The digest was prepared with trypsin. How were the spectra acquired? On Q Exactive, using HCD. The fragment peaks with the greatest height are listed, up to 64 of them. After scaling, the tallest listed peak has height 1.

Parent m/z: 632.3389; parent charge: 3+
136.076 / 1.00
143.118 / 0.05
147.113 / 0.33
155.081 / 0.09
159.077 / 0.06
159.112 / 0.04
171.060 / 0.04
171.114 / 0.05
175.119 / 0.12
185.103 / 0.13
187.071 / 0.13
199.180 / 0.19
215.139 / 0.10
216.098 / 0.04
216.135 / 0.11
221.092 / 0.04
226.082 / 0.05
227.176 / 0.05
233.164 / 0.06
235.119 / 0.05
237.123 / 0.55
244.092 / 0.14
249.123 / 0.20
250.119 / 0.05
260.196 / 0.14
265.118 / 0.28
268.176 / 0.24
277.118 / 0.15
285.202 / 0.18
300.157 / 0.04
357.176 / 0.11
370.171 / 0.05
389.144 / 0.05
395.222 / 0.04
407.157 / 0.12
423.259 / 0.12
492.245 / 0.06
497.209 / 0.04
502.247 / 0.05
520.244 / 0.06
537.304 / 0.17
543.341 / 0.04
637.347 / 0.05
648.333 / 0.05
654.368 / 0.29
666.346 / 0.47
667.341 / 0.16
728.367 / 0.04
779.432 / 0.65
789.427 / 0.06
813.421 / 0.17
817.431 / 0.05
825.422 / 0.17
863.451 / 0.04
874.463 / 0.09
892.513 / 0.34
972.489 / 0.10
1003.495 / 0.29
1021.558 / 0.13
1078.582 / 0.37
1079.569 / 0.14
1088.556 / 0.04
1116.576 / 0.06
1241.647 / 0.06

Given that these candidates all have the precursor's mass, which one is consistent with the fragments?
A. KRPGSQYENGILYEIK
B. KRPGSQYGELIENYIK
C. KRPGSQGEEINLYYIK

KRPGSQYGELIENYIK, candidate B.

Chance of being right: 0.99
Peak annotations:
136.076: immonium Y
147.113: y1
155.081: int(PG)
159.077: int(GE-28)
187.071: int(GE)
199.180: int(LI-28)
216.098: int(SQ)
221.092: int(YG)
226.082: int(EN-18)
227.176: int(LI)
244.092: int(EN)
260.196: y2
268.176: b2-17
285.202: b2
300.157: int(GEL)
357.176: int(IEN)
370.171: int(PGSQ)
389.144: int(ENY-18)
407.157: int(ENY)
423.259: y3
502.247: b9^2
520.244: int(IENY)
537.304: y4
637.347: b6-17
648.333: y5-18
654.368: b6
666.346: y5
728.367: b13-17^2
779.432: y6
817.431: b7
874.463: b8
892.513: y7
1003.495: b9
1021.558: y8
1078.582: y9
1116.576: b10
1241.647: y10